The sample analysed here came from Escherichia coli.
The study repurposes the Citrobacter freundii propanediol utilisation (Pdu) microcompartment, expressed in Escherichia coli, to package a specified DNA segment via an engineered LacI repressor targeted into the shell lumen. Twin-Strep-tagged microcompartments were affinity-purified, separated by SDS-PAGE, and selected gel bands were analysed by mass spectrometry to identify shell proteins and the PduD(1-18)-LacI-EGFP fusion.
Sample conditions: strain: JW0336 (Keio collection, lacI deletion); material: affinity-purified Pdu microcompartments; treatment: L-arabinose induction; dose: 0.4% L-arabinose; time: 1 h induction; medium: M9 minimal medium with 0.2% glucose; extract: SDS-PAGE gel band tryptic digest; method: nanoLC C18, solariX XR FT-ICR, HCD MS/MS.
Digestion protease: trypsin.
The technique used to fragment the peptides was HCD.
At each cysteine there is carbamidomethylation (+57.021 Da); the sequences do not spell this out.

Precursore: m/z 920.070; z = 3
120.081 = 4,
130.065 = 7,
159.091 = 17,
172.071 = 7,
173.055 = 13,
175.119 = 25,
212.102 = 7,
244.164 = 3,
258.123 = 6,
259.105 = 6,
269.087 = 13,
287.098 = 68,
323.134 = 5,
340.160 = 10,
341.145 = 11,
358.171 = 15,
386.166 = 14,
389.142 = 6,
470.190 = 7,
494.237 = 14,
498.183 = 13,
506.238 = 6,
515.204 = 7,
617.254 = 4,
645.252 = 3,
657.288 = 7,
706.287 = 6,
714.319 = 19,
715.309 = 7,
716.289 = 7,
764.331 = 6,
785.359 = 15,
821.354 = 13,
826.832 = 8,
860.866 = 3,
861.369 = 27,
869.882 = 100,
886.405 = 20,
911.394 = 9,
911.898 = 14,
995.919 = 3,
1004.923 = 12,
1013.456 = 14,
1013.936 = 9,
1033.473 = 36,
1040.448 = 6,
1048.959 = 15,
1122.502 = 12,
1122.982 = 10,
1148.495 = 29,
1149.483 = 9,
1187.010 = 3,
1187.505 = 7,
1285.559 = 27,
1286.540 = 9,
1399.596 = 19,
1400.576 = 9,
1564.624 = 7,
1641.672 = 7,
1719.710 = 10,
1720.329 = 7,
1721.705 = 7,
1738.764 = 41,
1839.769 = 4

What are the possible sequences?
DGNVEFAWTPNQNHDFTAGYGFDR
Confidence: firm

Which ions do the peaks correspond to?
y_1 175.119, y_4 494.237, y_5 657.288, y_6 714.319, y_7 785.359, y_8 886.405, y_9 1033.473, y_10 1148.495, y_11 1285.559, y_12 1399.596, y_13^2+ 764.331, y_14 1641.672, y_14^2+ 821.354, y_15 1738.764, y_15^2+ 869.882, y_16 1839.769, y_17^2+ 1013.456, y_18^2+ 1048.959, y_19^2+ 1122.502, y_20^2+ 1187.010, b_2 173.055, b_3 287.098, b_4 386.166, b_5 515.204, y_15-NH3 1721.705, y_15-H2O^2+ 860.866, y_15-NH3^2+ 861.369, y_16-H2O^2+ 911.394, y_16-NH3^2+ 911.898, y_17-NH3^2+ 1004.923, y_18-NH3^2+ 1040.448, b_3-H2O 269.087, b_5-NH3 498.183, b_6-NH3 645.252, b_7-H2O 715.309, b_7-NH3 716.289, b_18-H2O^2+ 1013.936, a_3 259.105, a_4 358.171, int GN 172.071, int PN 212.102, int AW 258.123, int PNQ 340.160, int FAWT 506.238, int PNQNHD 706.287, imm(F) 120.081, imm(W) 159.091, y_20^2+ iso1 1187.505

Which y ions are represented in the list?
y1, y4, y5, y6, y7, y8, y9, y10, y11, y12, y13, y14, y15, y16, y17, y18, y19 and y20.